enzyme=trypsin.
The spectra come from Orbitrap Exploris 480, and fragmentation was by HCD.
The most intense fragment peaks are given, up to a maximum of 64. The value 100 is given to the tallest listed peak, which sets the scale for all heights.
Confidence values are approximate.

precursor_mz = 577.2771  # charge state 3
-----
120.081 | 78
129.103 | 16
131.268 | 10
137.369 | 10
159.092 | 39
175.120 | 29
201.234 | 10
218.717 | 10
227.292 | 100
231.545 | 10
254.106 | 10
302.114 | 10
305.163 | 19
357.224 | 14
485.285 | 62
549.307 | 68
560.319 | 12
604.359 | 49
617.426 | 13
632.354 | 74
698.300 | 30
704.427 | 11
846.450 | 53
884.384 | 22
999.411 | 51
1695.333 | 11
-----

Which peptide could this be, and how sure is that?
- RTVQFVDWC(+45.99)PTGFK - near certain

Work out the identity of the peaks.
120.081 [imm. F], 632.354 [b5], 549.307 [y5], 485.285 [b4], 846.450 [b7], 999.411 [y8], 604.359 [a5], 159.092 [imm. W], 698.300 [y6], 884.384 [y7], 129.103 [y1-H2O], 357.224 [b3], 302.114 [internal DW]

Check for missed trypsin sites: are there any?
Yes, 1; the enzyme did not cut after R1.

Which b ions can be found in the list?
b3, b4, b5 and b7.

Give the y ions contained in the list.
y5, y6, y7 and y8.

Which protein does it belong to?
Tubulin alpha-5 chain (TUBA5, B9DHQ0), residues 339 to 352; the same sequence is also encoded elsewhere (other genes: 1).